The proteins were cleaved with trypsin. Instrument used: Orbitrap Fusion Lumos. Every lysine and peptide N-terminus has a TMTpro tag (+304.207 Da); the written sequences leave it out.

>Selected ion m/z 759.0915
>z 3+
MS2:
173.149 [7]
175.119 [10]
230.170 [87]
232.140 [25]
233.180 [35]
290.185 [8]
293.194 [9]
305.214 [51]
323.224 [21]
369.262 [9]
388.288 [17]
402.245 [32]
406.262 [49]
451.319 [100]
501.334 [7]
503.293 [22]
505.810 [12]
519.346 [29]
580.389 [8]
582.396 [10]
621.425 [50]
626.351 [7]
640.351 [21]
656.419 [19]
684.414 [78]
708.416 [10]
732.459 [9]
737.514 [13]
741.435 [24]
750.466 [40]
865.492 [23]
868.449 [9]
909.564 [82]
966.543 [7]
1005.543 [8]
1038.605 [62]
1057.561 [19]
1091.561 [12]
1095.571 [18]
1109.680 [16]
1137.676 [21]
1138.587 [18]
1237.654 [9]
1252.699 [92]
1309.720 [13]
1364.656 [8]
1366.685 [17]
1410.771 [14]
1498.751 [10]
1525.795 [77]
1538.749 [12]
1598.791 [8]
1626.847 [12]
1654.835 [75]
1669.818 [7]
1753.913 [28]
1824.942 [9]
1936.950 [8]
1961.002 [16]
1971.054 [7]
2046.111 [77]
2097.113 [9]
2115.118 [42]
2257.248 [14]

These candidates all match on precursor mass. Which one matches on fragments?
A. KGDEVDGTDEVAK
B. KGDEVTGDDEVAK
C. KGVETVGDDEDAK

A

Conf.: 99%
Fragment assignments: 305.214 cleaved tag | 369.262 b1++ | 451.319 y1 | 621.425 y3 | 732.459 y4-H2O | 737.514 b1 | 750.466 y4 | 865.492 y5 | 868.449 b11-H2O++ | 909.564 b3 | 966.543 y6 | 1005.543 y7-H2O | 1038.605 b4 | 1109.680 a5 | 1137.676 b5 | 1138.587 y8 | 1237.654 y9 | 1252.699 b6 | 1309.720 b7 | 1410.771 b8 | 1525.795 b9 | 1538.749 y12 | 1626.847 a10 | 1654.835 b10 | 1753.913 b11 | 1824.942 b12